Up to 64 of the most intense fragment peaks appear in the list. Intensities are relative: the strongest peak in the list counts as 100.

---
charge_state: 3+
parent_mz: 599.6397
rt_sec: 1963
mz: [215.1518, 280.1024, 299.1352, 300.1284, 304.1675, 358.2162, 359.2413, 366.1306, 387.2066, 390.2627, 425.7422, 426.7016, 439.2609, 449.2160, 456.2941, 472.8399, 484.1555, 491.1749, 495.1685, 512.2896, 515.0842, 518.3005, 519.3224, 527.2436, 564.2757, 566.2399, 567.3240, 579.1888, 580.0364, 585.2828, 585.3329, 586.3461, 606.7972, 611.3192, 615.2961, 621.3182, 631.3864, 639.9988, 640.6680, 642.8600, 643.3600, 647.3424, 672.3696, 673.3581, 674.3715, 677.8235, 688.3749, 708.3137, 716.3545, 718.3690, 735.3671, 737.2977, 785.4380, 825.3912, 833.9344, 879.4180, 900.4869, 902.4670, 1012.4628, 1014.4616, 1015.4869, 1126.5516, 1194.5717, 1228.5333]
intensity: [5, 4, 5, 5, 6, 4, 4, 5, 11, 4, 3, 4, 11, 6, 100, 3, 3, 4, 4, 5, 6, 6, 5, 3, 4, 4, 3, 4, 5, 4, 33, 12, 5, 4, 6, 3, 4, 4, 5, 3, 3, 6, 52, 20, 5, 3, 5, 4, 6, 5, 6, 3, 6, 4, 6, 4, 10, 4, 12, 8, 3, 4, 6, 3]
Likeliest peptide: FKLEESYDLSEPLAR
Match confidence: almost certain, 99%
Formula: C81H125N19O27 | Theoretical neutral mass: 1795.8992 Da | Error: -1.1 ppm | Share of listed intensity explained: 53% | Cleavages seen: 8 of 14 | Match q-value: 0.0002 | Precursor neutral mass: 1795.897 Da | Order not shown by the fragments: F1-E4, S6-Y7, L13-R15
Assignments: y3 359.2413, internal SYD 366.1306, y4-NH3 439.2609, b7 2+ 449.2160, y4 456.2941, b4 518.3005, y5-H2O 567.3240, y5 585.3329, b10 2+ 606.7972, b5 647.3424, y6 672.3696, b6-H2O 716.3545, b7-H2O 879.4180, y8 900.4869, b8 1012.4628, b10-H2O 1194.5717

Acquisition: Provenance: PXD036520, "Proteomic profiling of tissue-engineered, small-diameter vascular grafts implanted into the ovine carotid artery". This sample is of Ovis aries origin. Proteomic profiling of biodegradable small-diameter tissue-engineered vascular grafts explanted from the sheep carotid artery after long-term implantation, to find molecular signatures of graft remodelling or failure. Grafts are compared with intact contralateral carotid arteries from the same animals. Digestion: trypsin. Instrument: timsTOF Pro.